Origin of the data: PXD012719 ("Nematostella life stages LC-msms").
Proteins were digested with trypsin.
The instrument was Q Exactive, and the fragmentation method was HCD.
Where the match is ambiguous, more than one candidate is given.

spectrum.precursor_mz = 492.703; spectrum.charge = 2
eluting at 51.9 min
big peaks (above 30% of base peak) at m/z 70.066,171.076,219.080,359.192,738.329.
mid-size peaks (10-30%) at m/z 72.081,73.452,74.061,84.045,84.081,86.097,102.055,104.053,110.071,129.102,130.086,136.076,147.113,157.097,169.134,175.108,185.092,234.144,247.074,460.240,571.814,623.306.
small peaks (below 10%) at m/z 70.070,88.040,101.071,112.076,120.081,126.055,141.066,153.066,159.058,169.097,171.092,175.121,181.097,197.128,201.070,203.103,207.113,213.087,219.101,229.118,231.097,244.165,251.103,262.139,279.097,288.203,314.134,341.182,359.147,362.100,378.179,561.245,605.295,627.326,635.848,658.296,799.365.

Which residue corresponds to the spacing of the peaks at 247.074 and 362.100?
Taking the difference yields 115.026, in agreement with aspartate (D), residue mass 115.027.

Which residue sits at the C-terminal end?
K, lysine.

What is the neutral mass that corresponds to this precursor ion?
983.391 Da. Working: subtract the proton mass 1.00728 from the m/z, then multiply by 2.

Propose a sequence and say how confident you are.
DMDYTPDK - firm

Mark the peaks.
m/z 147.113: y_1+ +K
m/z 262.139: y_2+ +D
m/z 359.192: y_3+ +P
m/z 460.240: y_4+ +T
m/z 623.306: y_5+ +Y
m/z 738.329: y_6+ +D
m/z 247.074: b_2+ +DM
m/z 362.100: b_3+ +D
m/z 129.102: y_1-H2O+
m/z 130.086: y_1-NH3+
m/z 341.182: y_3-H2O+
m/z 605.295: y_5-H2O+
m/z 88.040: a_1+
m/z 219.080: a_2+
m/z 185.092: int PD-CO
m/z 213.087: int PD
m/z 251.103: int DY-CO
m/z 279.097: int DY
m/z 314.134: int TPD
m/z 70.066: imm. P
m/z 74.061: imm. T
m/z 84.081: imm. K-NH3
m/z 104.053: imm. M
m/z 136.076: imm. Y